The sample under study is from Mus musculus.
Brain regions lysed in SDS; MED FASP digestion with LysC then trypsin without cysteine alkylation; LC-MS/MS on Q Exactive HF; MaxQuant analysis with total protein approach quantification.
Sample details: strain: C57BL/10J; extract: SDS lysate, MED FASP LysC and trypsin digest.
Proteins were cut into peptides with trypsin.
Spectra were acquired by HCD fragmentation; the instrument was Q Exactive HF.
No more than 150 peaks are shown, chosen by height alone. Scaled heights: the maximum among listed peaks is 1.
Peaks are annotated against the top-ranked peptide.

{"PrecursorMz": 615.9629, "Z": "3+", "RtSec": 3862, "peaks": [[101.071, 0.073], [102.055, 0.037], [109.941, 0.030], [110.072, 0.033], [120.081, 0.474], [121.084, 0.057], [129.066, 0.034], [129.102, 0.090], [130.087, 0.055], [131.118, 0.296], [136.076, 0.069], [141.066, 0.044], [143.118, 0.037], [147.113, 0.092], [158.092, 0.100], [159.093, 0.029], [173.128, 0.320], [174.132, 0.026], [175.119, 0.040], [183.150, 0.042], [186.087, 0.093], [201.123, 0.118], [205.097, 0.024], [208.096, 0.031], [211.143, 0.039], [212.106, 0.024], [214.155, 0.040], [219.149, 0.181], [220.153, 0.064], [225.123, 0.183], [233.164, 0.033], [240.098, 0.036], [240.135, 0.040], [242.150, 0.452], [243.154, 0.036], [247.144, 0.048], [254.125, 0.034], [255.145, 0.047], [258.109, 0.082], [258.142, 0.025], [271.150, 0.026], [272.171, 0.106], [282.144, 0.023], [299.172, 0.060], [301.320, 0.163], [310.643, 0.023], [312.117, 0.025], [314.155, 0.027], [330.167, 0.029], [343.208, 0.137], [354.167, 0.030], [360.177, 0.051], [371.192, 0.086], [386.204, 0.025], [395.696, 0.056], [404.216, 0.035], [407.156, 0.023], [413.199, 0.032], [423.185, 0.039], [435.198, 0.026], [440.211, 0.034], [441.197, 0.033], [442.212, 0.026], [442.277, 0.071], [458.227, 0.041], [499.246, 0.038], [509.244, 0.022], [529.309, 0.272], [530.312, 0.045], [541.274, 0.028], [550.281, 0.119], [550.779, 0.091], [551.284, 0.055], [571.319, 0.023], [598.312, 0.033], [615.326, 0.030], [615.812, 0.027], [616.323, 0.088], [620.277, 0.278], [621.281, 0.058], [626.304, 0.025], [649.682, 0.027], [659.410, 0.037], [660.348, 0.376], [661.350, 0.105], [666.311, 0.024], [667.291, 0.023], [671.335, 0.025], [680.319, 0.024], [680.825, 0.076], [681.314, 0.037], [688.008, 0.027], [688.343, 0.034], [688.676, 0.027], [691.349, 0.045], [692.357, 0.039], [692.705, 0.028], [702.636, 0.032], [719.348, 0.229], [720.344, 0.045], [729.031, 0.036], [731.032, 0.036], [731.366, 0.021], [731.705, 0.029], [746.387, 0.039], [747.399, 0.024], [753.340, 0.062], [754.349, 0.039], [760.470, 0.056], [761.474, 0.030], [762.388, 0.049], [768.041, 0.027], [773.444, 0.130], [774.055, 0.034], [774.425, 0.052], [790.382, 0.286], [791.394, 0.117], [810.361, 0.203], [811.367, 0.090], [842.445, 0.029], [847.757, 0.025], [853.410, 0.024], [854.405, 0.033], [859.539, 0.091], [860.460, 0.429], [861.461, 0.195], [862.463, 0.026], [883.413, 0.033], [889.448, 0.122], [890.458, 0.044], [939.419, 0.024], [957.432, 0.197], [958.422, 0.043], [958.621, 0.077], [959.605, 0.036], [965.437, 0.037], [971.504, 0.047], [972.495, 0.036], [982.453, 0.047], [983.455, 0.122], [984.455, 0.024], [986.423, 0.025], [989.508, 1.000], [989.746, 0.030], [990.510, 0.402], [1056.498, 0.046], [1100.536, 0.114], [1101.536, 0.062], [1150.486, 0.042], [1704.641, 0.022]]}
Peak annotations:
mz,ion
147.113,y1
404.216,y3
666.311,y5
753.340,y6
810.361,y7
957.432,y8
1056.498,y9
435.198,b3
620.277,b5
310.643,b5(2+)
719.348,b6
360.177,b6(2+)
790.382,b7
395.696,b7(2+)
889.448,b8
129.102,y1-18
130.087,y1-17
258.142,y2-18
386.204,y3-18
939.419,y8-18
691.349,a6
762.388,a7
861.461,a8
299.172,internal-QVA
407.156,internal-FGSD
101.071,Q immonium
102.055,E immonium
120.081,F immonium
136.076,Y immonium
121.084,F immonium iso1
621.281,b5 iso1
692.357,a6 iso1
754.349,y6 iso1
811.367,y7 iso1
862.463,a8 iso1
890.458,b8 iso1
Proposed peptide: RYDGQVAVFGSDFQEK
Certainty: 99%
Chemical formula: C82H120N22O27 | Error: -1.3 ppm | Intensity explained: 27% | Bond coverage: 10 of 15 | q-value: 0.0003 | From protein: Ubiquitin-like modifier-activating enzyme 1 (Uba1, Q02053) | Order taken from the database: R1-D3, G4-Q5, D12-F13, Q14-E15